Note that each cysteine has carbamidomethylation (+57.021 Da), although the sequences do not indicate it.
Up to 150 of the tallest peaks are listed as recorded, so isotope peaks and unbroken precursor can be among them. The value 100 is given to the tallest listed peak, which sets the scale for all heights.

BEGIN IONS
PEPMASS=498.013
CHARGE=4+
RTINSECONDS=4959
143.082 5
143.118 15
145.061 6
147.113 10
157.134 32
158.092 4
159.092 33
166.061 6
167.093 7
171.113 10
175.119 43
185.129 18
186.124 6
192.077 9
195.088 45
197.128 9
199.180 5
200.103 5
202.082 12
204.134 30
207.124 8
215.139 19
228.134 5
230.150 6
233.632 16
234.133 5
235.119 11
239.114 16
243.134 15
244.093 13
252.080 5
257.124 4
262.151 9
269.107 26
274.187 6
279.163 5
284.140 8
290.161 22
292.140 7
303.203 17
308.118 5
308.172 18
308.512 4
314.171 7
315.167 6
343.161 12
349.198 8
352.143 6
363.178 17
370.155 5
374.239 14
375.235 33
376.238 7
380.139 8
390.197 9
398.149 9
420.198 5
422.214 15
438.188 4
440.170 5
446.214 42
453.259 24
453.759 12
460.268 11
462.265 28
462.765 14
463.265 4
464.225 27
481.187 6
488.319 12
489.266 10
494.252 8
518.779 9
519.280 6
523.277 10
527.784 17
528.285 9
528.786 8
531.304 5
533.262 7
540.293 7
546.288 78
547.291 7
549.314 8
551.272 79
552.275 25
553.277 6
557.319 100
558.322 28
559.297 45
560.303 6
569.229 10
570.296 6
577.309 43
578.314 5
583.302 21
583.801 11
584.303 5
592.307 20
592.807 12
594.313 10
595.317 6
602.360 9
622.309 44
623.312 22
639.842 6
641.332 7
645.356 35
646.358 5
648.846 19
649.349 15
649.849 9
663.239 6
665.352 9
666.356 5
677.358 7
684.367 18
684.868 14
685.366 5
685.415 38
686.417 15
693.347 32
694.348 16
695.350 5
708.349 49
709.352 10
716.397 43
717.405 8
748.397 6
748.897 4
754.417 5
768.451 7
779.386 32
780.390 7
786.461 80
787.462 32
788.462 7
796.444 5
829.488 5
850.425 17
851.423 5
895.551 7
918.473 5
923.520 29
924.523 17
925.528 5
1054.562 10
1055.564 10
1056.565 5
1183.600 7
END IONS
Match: HGLWGAALEMHTKPWVR
Estimated probability: 99%
Modifications: none; Theoretical neutral mass: 1988.0203 Da; Bonds covered: 15 of 16; Observed mass: 1988.023 Da
Fragment ions: y4 (557.319) | y6 (786.461) | b5 (551.272) | b13-NH3^2+ (708.349) | b2 (195.088) | b6 (622.309) | y1 (175.119) | y5 (685.415) | Imm-W (159.092) | b7 (693.347) | y6 iso1 (787.462) | AL-CO internal (157.134) | y7 (923.520) | y7^2+ (462.265) | y4 iso1 (558.322) | MH internal (269.107) | b5 iso1 (552.275) | y7-H2O^2+ (453.259) | b6 iso1 (623.312) | b3-H2O (290.161) | y9-H2O^2+ (583.302) | y9^2+ (592.307) | y10^2+ (648.846) | LE-CO internal (215.139) | b3 (308.172) | y11^2+ (684.367) | AL internal (185.129) | y8^2+ (527.784) | y7 iso1 (924.523) | HT internal (239.114) | b7 iso1 (694.348) | LE internal (243.134) | y10^2+ iso1 (649.349) | GL-CO internal (143.118) | y5 iso1 (686.417) | y11^2+ iso1 (684.868) | y7^2+ iso1 (462.765) | y9^2+ iso1 (592.807) | y7-H2O^2+ iso1 (453.759) | y9-H2O^2+ iso1 (583.801) | y3 (460.268) | GL internal (171.113) | a6 (594.313) | y8 iso1 (1055.564) | a5 (523.277) | y8 (1054.562) | y10^2+ iso2 (649.849) | EMH internal (398.149) | y8-H2O^2+ (518.779) | a7 (665.352) | y8^2+ iso1 (528.285) | EMH-H2O internal (380.139) | PW internal (284.140) | b4 (494.252) | y8^2+ iso2 (528.786) | y6 iso2 (788.462) | y4-NH3 (540.293) | a2 (167.093) | b5-H2O (533.262) | y6-H2O (768.451) | y9 (1183.600) | ALE internal (314.171) | b5 iso2 (553.277) | y10-H2O^2+ (639.842) | y13^2+ (748.397) | y8-H2O^2+ iso1 (519.280) | TK internal (230.150) | a6 iso1 (595.317) | MHT-H2O internal (352.143) | y2 (274.187) | AA internal (143.082) | MHT internal (370.155) | GAA internal (200.103) | y4^2+ (279.163) | y7 iso2 (925.528) | y8 iso2 (1056.565) | a7 iso1 (666.356) | y11^2+ iso2 (685.366) | b7 iso2 (695.350) | y9-H2O^2+ iso2 (584.303) | y7^3+ (308.512) | y7^2+ iso2 (463.265) | y1-NH3 (158.092) | y13^2+ iso1 (748.897)

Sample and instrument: The sample was sourced from Dicentrarchus labrax. The protease used was trypsin. MS used: Q Exactive.